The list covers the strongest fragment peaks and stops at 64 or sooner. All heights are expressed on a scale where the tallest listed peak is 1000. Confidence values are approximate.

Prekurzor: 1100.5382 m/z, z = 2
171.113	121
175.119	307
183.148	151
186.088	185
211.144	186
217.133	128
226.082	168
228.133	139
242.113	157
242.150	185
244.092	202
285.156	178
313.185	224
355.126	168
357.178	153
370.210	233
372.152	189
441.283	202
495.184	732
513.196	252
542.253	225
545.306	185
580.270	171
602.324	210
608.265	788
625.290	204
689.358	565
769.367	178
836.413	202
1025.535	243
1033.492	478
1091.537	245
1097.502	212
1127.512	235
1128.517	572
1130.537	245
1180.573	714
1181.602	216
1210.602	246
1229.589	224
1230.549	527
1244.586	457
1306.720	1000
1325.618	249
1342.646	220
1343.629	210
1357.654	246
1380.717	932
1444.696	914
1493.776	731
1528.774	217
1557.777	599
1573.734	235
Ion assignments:
y1 175.119
y5 545.306
y6 602.324
y7 689.358
y8 836.413
y10 1097.502
y11 1244.586
y12 1357.654
y13 1444.696
y14 1557.777
b3 372.152
y11-64 1180.573
y14-64 1493.776
b2-17 226.082
b3-17 355.126
b5-17 513.196
b6-18 625.290
prec-18^2 1091.537
internal-GGA 186.088
internal-GAL 242.150
Ranked matches:
1. QNEGTILSLFNM[Oxidation]FSGGALER [confident, 99%]
Molecular formula: C95H150N26O32S
Precursor mass error: -0.5 ppm
Bonds covered: 11 of 19
Observed mass: 2199.062 Da
Residues the ladder does not order: Q1-E3, G4-I6, N11-M12, G16-E19

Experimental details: Proteins were cut into peptides with trypsin. The experiment used Q Exactive as its mass spectrometer.